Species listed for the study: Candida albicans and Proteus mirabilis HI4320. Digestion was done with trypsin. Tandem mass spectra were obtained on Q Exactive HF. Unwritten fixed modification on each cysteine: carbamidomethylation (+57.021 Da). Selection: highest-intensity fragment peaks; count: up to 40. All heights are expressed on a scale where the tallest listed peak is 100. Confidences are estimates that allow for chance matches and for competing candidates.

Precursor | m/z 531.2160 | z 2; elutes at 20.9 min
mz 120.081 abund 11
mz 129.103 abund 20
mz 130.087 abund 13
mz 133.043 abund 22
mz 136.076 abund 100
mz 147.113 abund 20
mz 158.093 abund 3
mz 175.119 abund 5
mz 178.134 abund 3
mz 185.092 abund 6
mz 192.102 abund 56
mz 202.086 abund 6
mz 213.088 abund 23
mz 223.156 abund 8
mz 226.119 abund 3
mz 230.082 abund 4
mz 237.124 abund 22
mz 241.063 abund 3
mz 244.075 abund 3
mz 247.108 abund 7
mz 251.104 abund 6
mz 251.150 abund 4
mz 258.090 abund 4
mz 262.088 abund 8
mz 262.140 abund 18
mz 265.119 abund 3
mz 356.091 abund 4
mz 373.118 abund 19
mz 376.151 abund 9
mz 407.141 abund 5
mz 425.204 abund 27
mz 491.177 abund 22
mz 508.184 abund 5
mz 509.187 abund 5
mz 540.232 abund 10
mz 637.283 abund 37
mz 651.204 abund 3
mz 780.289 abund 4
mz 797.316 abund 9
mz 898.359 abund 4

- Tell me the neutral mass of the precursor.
  1060.417 Da; that is (m/z − 1.00728) times 2.

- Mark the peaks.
  y1 (147.113), y2 (262.140), y3 (425.204), y4 (540.232), y5 (637.283), y6 (797.316), y7 (898.359), b2 (265.119), y1-H2O (129.103), y1-NH3 (130.087), y6-NH3 (780.289), b2-H2O (247.108), b3-H2O (407.141), a2 (237.124), int. PD-CO (185.092), int. PD (213.088), int. TC-H2O (244.075), int. CP (258.090), int. TC (262.088), int. CPD (373.118), int. PDY (376.151), int. PDYD (491.177), Imm-C(cam) (133.043), Imm-Y (136.076)

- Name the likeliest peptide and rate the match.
  1. YTCPDYDK - firm, 99%

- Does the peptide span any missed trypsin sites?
  No missed cleavages.

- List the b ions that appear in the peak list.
  b2.

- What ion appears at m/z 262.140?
  At m/z 262.140: y2, corresponding to the last 2 residues (DK), charge 1+.